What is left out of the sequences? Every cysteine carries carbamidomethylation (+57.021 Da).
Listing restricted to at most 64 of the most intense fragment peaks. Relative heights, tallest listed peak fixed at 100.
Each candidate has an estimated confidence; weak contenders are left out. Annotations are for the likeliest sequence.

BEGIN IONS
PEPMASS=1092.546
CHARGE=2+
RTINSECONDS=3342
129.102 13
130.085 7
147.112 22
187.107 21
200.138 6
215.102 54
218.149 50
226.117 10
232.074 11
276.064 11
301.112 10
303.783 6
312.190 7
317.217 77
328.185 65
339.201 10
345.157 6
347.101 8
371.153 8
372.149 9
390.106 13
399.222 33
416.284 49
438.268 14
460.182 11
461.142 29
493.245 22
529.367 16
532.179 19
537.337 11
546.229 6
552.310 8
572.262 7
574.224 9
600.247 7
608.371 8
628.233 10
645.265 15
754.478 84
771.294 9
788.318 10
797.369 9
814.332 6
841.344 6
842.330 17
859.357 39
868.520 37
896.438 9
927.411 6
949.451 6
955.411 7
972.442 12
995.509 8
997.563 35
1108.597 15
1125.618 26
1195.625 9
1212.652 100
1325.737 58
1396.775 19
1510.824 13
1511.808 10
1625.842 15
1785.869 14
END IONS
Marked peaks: 147.112 (y1 +K); 218.149 (y2 +A); 317.217 (y3 +V); 416.284 (y4 +V); 529.367 (y5 +L); 754.478 (y7 +PQ); 868.520 (y8 +N); 997.563 (y9 +E); 1125.618 (y10 +Q); 1212.652 (y11 +S); 1325.737 (y12 +L); 1396.775 (y13 +A); 1510.824 (y14 +N); 1625.842 (y15 +D); 1785.869 (y16 +C); 215.102 (b2 +DV); 328.185 (b3 +L); 399.222 (b4 +A); 788.318 (b7 +CDN); 859.357 (b8 +A); 972.442 (b9 +L); 129.102 (y1-H2O); 130.085 (y1-NH3); 200.138 (y2-H2O); 1108.597 (y10-NH3); 1195.625 (y11-NH3); 771.294 (b7-NH3); 841.344 (b8-H2O); 842.330 (b8-NH3); 955.411 (b9-NH3); 187.107 (a2); 226.117 (internal-PQ); 232.074 (internal-AC); 276.064 (internal-CD); 301.112 (internal-DNA); 339.201 (internal-PQL); 345.157 (internal-LAC); 347.101 (internal-ACD); 372.149 (internal-QEN); 390.106 (internal-CDN); 438.268 (internal-PQLV); 460.182 (internal-LACD); 461.142 (internal-ACDN); 537.337 (internal-PQLVV); 608.371 (internal-PQLVVA)
Candidate peptides:
1) DVLACDNALSQENPQLVVAK (very strong)
Mods: only the fixed ones
Bond coverage: 17 of 19
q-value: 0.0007
Protein: Vinculin (LOC116293823, A0A6P8HPZ5)
Stretches of unproven order: D1-V2, P14-Q15

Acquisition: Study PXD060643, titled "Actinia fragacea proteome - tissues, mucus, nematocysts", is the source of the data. The sample was taken from Actinia fragacea. Proteolysis was carried out with trypsin. These are HCD spectra acquired on Q Exactive HF.